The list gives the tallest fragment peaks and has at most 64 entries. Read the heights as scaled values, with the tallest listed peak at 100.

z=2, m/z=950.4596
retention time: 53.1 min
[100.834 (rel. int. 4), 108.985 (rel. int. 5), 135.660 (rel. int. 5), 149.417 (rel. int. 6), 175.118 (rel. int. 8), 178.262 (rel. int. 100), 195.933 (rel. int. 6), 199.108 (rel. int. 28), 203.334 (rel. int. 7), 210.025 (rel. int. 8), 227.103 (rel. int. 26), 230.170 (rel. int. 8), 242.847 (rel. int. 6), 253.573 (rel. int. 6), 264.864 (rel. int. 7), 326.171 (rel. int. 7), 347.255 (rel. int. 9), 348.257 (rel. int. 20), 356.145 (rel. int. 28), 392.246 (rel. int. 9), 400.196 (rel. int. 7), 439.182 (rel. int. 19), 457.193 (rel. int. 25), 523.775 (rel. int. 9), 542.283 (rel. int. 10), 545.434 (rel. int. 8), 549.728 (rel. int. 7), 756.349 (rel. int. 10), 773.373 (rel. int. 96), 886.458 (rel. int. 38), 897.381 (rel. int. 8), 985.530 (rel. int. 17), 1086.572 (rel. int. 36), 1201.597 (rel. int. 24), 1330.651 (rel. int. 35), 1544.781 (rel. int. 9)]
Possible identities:
1. PEETLEDTVLPMQNQR (prob. 99%)
Elemental formula: C79H130N22O30S; Cleavages seen: 10 of 15; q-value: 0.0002; Source protein: Leucine-rich single-pass membrane protein 2 (Lsmem2, A0A571BE98); Location: 2-17; Species: Mus musculus; Precursor neutral mass: 1898.905 Da
Fragment annotation:
[100.834 (rel. int. 4) (?), 108.985 (rel. int. 5) (?), 135.660 (rel. int. 5) (?), 149.417 (rel. int. 6) (?), 175.118 (rel. int. 8) (y1), 178.262 (rel. int. 100) (?), 195.933 (rel. int. 6) (?), 199.108 (rel. int. 28) (a2), 203.334 (rel. int. 7) (?), 210.025 (rel. int. 8) (?), 227.103 (rel. int. 26) (b2), 230.170 (rel. int. 8) (?), 242.847 (rel. int. 6) (?), 253.573 (rel. int. 6) (?), 264.864 (rel. int. 7) (?), 326.171 (rel. int. 7) (?), 347.255 (rel. int. 9) (?), 348.257 (rel. int. 20) (?), 356.145 (rel. int. 28) (b3), 392.246 (rel. int. 9) (?), 400.196 (rel. int. 7) (y3-NH3), 439.182 (rel. int. 19) (b4-H2O), 457.193 (rel. int. 25) (b4), 523.775 (rel. int. 9) (?), 542.283 (rel. int. 10) (?), 545.434 (rel. int. 8) (?), 549.728 (rel. int. 7) (?), 756.349 (rel. int. 10) (y6-NH3), 773.373 (rel. int. 96) (y6), 886.458 (rel. int. 38) (y7), 897.381 (rel. int. 8) (b8-H2O), 985.530 (rel. int. 17) (y8), 1086.572 (rel. int. 36) (y9), 1201.597 (rel. int. 24) (y10), 1330.651 (rel. int. 35) (y11), 1544.781 (rel. int. 9) (y13)]

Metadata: This one is from Mus musculus. Sample conditions: material: heart. The proteins were cleaved with trypsin. Note that the data were acquired on Orbitrap Fusion Lumos with HCD fragmentation.